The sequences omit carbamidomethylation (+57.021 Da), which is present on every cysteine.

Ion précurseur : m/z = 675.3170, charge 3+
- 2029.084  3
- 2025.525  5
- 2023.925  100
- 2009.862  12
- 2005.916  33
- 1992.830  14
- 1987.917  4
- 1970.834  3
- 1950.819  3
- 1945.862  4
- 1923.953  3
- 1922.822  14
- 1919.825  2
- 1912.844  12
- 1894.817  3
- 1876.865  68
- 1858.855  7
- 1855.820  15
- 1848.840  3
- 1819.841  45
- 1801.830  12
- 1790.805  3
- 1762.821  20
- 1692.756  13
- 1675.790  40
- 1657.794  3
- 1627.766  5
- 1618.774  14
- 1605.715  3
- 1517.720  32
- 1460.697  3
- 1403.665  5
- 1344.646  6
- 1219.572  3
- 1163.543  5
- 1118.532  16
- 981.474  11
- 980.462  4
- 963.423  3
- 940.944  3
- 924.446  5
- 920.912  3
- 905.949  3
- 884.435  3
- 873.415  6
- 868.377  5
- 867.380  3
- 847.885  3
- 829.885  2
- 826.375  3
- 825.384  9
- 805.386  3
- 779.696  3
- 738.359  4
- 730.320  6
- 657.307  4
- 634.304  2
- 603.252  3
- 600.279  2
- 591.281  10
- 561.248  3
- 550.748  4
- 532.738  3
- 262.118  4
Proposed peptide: FGGSGTGGWVHGVSFSASGNR
Certainty: almost certain
PTMs: none | Elemental formula: C88H126N28O28 | Calculated monoisotopic mass: 2022.9296 Da | Precursor error: -0.2 ppm | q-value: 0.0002 | Protein: Actin-related protein 2/3 complex subunit 1A (Arpc1a, Q9R0Q6) | Residues: 198-218 | Peptide ends: one end was not made by the enzyme
Ion assignments:
262.118: b3+
550.748: b12++
591.281: y6+
600.279: b13++
603.252: b8-H2O+
825.384: y8+
829.885: y17-NH3++
924.446: y9+
981.474: y10+
1118.532: y11+
1403.665: y13+
1460.697: y14+
1517.720: y15+
1618.774: y16+
1675.790: y17+
1762.821: y18+
1801.830: y19-H2O+
1819.841: y19+
1858.855: y20-H2O+
1876.865: y20+
2023.925: precursor+

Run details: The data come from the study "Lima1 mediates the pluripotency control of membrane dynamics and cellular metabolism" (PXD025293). Sample organism: Mus musculus. Conditions of this sample: treatment: proximity-dependent biotinylation of Lima1 interactors; extract: anti-biotin antibody enrichment of biotinylated peptides. Protease: trypsin. The peptides were measured on timsTOF Pro. Fragments with a clear isotope pattern were recalculated as singly charged ions.